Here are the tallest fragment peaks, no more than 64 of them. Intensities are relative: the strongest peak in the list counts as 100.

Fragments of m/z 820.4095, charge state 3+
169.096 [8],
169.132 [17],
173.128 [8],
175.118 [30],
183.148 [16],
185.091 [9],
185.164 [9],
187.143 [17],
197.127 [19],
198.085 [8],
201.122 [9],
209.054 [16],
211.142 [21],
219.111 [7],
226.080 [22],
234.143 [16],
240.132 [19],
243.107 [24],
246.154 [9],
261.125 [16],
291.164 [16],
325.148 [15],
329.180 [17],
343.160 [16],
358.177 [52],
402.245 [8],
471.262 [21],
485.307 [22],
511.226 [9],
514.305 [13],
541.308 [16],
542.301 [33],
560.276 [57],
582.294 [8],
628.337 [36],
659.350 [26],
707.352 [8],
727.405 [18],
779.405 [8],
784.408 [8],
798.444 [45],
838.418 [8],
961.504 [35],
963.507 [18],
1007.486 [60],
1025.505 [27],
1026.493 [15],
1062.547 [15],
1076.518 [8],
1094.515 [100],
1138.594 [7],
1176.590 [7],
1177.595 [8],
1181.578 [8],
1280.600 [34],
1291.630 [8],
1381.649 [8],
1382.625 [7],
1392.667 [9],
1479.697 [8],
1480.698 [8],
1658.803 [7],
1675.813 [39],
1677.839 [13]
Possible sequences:
1. NQPLM[Oxidation]IAPVSTDNTYAVSHLGSK, probability 0.99
Mass error: -3.9 ppm
Share of listed intensity explained: 41%
Source protein: Protein piccolo (Pclo, Q9QYX7)
Residues: 3911-3933
Labelled peaks: 226.08: b(2)-NH3, 234.14: y(2), 243.11: b(2), 291.16: y(3), 358.18: PLM[Oxidation] internal, 471.26: PLM[Oxidation]I internal, 541.31: y(5), 542.30: PLM[Oxidation]IA internal, 628.34: y(6), 707.35: y(20)+++, 727.41: y(7), 784.41: b(7), 798.44: y(8), 838.42: y(16)++, 961.50: y(9), 963.51: b(9)-NH3, 1062.55: y(10), 1076.52: b(20)-NH3++, 1176.59: y(11), 1177.60: y(11) M+1, 1291.63: y(12), 1392.67: y(13), 1479.70: y(14), 1480.70: b(14)-H2O, 1658.80: y(16)-NH3, 1675.81: y(16)

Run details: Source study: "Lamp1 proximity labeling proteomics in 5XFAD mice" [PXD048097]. Source species: Mus musculus. The sample: treatment: proximity labeling with Lamp1 bait. Digestion protease: trypsin. Run on Q Exactive, fragmented with HCD.